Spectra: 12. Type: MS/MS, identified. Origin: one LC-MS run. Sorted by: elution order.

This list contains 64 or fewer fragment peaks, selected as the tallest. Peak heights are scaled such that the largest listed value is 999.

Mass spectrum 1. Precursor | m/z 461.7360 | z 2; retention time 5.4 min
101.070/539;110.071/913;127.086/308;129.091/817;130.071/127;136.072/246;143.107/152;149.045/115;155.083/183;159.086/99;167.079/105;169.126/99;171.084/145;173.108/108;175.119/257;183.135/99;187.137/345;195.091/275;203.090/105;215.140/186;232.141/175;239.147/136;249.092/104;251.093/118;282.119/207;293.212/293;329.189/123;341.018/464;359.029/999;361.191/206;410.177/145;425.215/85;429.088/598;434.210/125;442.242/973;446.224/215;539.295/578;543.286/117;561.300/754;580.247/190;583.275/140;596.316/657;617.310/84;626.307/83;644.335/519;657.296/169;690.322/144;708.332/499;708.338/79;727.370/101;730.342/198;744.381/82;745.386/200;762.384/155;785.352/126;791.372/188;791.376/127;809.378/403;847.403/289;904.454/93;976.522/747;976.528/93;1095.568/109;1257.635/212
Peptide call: LTM(ox)TVEGR
Estimated confidence: 99%
Mass error: -1.6 ppm; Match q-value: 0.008
Peaks accounted for: y1 at 175.12, y2 at 232.14, y5 at 561.30, y6 at 708.33, y7 at 809.38, b2 at 215.14, y4-H2O at 442.24, y5-H2O at 543.29, y6-CH4SO at 644.34, y6-H2O at 690.32, y7-CH4SO at 745.39, y7-H2O at 791.37, b7-H2O at 730.34

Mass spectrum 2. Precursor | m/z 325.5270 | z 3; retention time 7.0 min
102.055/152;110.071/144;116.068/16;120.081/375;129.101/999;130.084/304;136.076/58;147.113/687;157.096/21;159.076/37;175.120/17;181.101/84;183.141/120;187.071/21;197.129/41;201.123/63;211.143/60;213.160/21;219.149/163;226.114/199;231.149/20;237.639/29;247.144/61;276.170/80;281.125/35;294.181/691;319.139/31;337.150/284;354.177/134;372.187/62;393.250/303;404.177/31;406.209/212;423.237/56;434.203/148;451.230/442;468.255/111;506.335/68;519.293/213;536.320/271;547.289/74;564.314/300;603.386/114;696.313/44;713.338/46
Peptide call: ENKPIVFK
Estimated confidence: 99%
Mass error: -0.5 ppm; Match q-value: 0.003
Peaks accounted for: y1 at 147.11, y2 at 294.18, y3 at 393.25, y3++ at 197.13, y4 at 506.34, y5 at 603.39, b3 at 372.19, y1-H2O at 129.10, y1-NH3 at 130.08, y2-H2O at 276.17, b3-H2O at 354.18, b4-H2O at 451.23, b5-H2O at 564.31, a1 at 102.06, internal PI at 211.14, internal IV at 213.16, internal VF-CO at 219.15, internal VF at 247.14, imm F at 120.08

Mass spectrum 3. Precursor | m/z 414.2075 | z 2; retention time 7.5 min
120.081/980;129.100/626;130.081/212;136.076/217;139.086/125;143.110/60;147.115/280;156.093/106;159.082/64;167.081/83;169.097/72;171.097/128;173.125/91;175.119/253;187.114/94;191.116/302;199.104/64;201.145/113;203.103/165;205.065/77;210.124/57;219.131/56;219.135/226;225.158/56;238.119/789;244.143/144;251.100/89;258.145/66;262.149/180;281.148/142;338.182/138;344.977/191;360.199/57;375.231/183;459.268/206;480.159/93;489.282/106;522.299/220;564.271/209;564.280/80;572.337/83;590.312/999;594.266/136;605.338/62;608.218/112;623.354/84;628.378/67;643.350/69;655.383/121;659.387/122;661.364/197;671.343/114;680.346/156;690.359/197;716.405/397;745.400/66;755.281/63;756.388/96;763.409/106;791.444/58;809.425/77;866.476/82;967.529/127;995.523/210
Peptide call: M(ox)GTFISR
Estimated confidence: 98%
Mass error: -0.3 ppm; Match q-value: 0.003
Peaks accounted for: y1 at 175.12, y2 at 262.15, y3 at 375.23, y4 at 522.30, y5 at 623.35, b2 at 205.07, y2-H2O at 244.14, y5-H2O at 605.34, imm F at 120.08

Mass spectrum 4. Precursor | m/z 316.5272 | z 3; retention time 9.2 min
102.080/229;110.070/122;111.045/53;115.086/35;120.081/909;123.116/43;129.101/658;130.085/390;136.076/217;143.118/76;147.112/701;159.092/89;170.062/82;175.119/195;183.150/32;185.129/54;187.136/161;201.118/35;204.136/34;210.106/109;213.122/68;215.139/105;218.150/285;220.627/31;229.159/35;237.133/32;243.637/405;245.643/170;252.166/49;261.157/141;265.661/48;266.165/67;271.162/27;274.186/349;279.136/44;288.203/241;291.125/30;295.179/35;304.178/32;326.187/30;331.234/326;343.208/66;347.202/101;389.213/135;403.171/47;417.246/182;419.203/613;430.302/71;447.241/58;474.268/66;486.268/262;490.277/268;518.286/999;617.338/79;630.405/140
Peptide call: FRDVVLAK
Estimated confidence: 99%
Mass error: -0.2 ppm; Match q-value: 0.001
Peaks accounted for: y1 at 147.11, y2 at 218.15, y3 at 331.23, y4 at 430.30, b2 at 304.18, b3 at 419.20, b3++ at 210.11, b5 at 617.34, y1-H2O at 129.10, y1-NH3 at 130.09, imm F at 120.08

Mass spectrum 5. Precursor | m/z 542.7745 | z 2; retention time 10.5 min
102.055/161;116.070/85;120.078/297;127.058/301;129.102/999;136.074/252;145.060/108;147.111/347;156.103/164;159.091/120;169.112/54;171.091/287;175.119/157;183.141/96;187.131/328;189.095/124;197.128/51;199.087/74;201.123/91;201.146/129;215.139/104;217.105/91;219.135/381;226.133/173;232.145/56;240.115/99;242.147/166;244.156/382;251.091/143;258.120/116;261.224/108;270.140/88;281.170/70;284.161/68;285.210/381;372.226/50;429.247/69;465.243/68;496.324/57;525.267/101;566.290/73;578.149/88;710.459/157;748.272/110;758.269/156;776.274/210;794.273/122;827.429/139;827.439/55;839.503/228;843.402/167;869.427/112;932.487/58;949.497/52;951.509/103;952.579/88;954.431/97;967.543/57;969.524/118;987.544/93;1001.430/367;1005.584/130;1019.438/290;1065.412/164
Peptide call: LQNYTGNFK
Estimated confidence: 90%
Mass error: -0.4 ppm; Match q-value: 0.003
Peaks accounted for: y1 at 147.11, y4 at 465.24, y5 at 566.29, y7 at 843.40, b2 at 242.15, y1-H2O at 129.10, y8-NH3 at 954.43, imm F at 120.08, imm Y at 136.07

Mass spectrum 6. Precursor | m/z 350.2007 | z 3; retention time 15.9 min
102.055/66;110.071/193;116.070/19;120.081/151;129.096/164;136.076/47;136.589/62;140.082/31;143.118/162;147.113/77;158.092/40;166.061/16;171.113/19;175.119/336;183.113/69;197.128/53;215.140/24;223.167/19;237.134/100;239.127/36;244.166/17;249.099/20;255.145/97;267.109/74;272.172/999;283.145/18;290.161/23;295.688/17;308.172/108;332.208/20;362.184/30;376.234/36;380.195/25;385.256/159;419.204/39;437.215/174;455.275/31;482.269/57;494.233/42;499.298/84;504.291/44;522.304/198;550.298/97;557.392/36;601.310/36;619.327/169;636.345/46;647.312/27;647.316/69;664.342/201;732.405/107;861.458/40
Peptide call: GIHELNLPR
Estimated confidence: 99%
Mass error: -2.1 ppm; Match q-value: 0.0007
Peaks accounted for: y1 at 175.12, y2 at 272.17, y2++ at 136.59, y3 at 385.26, y4 at 499.30, b2 at 171.11, b3 at 308.17, b4 at 437.22, b5 at 550.30, b6 at 664.34, y1-NH3 at 158.09, y2-NH3 at 255.15, y4-NH3 at 482.27, y7-NH3 at 861.46, b3-H2O at 290.16, b4-H2O at 419.20, b6-NH3 at 647.32, a2 at 143.12, a5 at 522.30, a6 at 636.35, internal HE-H2O at 249.10, internal HE at 267.11, internal IHE-H2O at 362.18, internal IHE at 380.20, internal HELN at 494.23, imm E at 102.06, imm H at 110.07

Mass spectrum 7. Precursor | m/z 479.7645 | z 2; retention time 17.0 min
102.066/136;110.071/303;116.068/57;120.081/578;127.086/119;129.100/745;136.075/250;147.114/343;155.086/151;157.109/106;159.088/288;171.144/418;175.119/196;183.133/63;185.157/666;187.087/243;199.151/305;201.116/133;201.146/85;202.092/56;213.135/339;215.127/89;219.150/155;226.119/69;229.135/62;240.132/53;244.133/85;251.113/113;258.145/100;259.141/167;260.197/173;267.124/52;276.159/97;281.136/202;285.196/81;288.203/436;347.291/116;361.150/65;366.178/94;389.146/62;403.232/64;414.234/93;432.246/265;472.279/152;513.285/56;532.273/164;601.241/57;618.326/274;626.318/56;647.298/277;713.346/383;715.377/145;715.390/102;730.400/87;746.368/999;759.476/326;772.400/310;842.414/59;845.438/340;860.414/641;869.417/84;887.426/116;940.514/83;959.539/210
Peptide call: IVVDEDLR
Estimated confidence: 99%
Mass error: +1.4 ppm; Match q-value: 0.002
Peaks accounted for: y1 at 175.12, y2 at 288.20, y3 at 403.23, y4 at 532.27, y5 at 647.30, y6 at 746.37, y7 at 845.44, y1-H2O at 157.11

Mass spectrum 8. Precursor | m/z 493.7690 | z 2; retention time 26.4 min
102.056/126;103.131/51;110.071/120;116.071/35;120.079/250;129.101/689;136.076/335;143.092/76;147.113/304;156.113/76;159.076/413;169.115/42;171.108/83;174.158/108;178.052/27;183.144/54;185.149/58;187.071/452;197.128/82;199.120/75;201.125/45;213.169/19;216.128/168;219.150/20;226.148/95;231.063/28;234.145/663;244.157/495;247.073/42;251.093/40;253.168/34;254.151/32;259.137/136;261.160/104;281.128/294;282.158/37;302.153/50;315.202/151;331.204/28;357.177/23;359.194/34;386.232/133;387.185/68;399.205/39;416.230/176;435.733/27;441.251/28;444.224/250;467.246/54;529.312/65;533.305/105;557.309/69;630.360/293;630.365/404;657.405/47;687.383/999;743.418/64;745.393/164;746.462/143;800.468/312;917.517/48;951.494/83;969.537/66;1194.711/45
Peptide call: GEIGPFAAPK
Estimated confidence: 99%
Mass error: +0.2 ppm; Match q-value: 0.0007
Peaks accounted for: y1 at 147.11, y3 at 315.20, y5 at 533.31, y6 at 630.36, y7 at 687.38, y8 at 800.47, b2 at 187.07, b4 at 357.18, y1-H2O at 129.10, a2 at 159.08, imm E at 102.06, imm F at 120.08

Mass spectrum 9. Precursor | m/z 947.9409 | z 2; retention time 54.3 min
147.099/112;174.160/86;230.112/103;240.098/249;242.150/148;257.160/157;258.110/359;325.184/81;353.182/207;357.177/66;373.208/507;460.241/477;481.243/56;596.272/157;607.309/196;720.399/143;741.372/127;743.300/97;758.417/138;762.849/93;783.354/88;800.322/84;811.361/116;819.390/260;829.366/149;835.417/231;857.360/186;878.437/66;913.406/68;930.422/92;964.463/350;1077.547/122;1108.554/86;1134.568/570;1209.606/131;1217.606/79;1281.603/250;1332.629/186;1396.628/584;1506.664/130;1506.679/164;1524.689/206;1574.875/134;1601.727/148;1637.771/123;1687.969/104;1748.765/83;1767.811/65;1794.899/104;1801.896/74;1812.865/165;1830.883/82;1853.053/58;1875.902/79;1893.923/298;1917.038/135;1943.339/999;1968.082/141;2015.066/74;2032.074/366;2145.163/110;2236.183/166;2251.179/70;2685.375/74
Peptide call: EQLQDM(ox)GLEDLFSPEK
Estimated confidence: 99%
Mass error: +0.3 ppm; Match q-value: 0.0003
Peaks accounted for: y3 at 373.21, y4 at 460.24, y5 at 607.31, y6 at 720.40, y7 at 835.42, y8 at 964.46, y9 at 1077.55, y10 at 1134.57, y11 at 1281.60, y12 at 1396.63, y13 at 1524.69, y13++ at 762.85, y14 at 1637.77, y14++ at 819.39, b2 at 258.11, b15 at 1748.77, y11-CH4SO at 1217.61, y12-CH4SO at 1332.63, y13-H2O at 1506.68, b2-H2O at 240.10, b3-H2O at 353.18, b4-H2O at 481.24, b5-H2O at 596.27, b6-H2O at 743.30, b7-H2O at 800.32, b8-H2O at 913.41, b14-H2O at 1601.73, a2 at 230.11, internal QL at 242.15, internal LQD at 357.18

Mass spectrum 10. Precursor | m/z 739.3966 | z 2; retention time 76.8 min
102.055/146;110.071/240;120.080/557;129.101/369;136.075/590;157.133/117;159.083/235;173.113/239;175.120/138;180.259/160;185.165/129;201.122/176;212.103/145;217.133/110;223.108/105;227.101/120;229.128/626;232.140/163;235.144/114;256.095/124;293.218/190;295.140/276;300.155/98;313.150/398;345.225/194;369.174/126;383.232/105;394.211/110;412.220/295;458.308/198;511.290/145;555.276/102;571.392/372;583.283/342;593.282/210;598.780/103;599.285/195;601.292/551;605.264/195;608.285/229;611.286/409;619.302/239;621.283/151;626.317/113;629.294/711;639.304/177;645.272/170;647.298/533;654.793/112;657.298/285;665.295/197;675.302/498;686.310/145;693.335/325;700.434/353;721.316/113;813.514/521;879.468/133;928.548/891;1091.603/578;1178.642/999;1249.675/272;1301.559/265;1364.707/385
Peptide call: LDASYDLELLLGR
Estimated confidence: 99%
Mass error: -2.5 ppm; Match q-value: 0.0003
Peaks accounted for: y1 at 175.12, y2 at 232.14, y3 at 345.23, y4 at 458.31, y5 at 571.39, y6 at 700.43, y7 at 813.51, y8 at 928.55, y9 at 1091.60, y10 at 1178.64, y11 at 1249.68, y12 at 1364.71, b3 at 300.16, b4-H2O at 369.17, a2 at 201.12, imm E at 102.06, imm Y at 136.08

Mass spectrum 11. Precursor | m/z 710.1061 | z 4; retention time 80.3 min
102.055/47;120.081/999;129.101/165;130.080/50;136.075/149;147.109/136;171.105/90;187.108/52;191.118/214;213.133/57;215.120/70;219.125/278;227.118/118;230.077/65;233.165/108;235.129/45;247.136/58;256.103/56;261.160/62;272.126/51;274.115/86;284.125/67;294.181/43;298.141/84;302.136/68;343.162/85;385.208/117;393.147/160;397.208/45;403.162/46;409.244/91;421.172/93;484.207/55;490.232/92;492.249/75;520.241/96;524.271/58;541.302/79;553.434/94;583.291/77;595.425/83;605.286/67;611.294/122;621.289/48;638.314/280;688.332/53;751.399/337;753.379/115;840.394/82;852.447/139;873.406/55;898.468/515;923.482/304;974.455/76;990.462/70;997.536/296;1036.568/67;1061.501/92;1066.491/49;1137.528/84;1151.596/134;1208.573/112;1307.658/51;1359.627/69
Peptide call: FASDVFSTNFKDPEAAIVFINDYVK
Estimated confidence: 90%
Mass error: -0.2 ppm; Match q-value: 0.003
Peaks accounted for: y3 at 409.24, y4 at 524.27, y5 at 638.31, y6 at 751.40, y7 at 898.47, y8 at 997.54, b4 at 421.17, b5 at 520.24, b12 at 1359.63, y1-H2O at 129.10, y5-NH3 at 621.29, y15-H2O++ at 852.45, b4-H2O at 403.16, a2 at 191.12, a5 at 492.25, internal ND at 230.08, internal FI-CO at 233.17, internal FI at 261.16, internal EAA at 272.13, internal SDV-H2O at 284.13, internal PEA at 298.14, internal SDV at 302.14, internal IND at 343.16, internal FIND at 490.23, imm E at 102.06, imm F at 120.08, imm Y at 136.08
Likely interfering peptide: LGVDIAVDSTGVFK/2 at m/z 710.88, with y2 at 294.18, b4 at 385.21, y7 at 753.38, y9 at 923.48, y10 at 1036.57, y11 at 1151.60

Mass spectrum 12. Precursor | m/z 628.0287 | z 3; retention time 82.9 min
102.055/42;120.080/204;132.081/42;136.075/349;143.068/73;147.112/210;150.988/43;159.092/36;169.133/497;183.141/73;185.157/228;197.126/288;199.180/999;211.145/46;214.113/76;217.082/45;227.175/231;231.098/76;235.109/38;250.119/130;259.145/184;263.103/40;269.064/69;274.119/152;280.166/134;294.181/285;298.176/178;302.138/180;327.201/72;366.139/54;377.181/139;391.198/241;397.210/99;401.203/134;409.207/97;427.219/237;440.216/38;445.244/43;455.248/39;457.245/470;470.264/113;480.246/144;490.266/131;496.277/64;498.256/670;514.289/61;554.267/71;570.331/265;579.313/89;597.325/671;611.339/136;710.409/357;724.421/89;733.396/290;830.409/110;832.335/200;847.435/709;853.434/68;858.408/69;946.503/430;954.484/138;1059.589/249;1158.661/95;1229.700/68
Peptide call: LIPVTEAVLVNYIYFK
Estimated confidence: 99%
Mass error: -0.5 ppm; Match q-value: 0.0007
Peaks accounted for: y1 at 147.11, y2 at 294.18, y3 at 457.25, y4 at 570.33, y5 at 733.40, y6 at 847.44, y7 at 946.50, y8 at 1059.59, y9 at 1158.66, y10 at 1229.70, b2 at 227.18, b7 at 724.42, y3-NH3 at 440.22, y6-NH3 at 830.41, a2 at 199.18, internal IP at 211.15, internal TE at 231.10, internal PVT-H2O at 280.17, internal PVT at 298.18, internal LVN at 327.20, internal VNY at 377.18, internal NYI at 391.20, internal VTEA at 401.20, internal PVTE at 427.22, internal LVNY at 490.27, internal PVTEA at 498.26, internal PVTEAV at 597.33, imm E at 102.06, imm F at 120.08, imm Y at 136.08

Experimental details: Enzymatic digestion was performed using trypsin.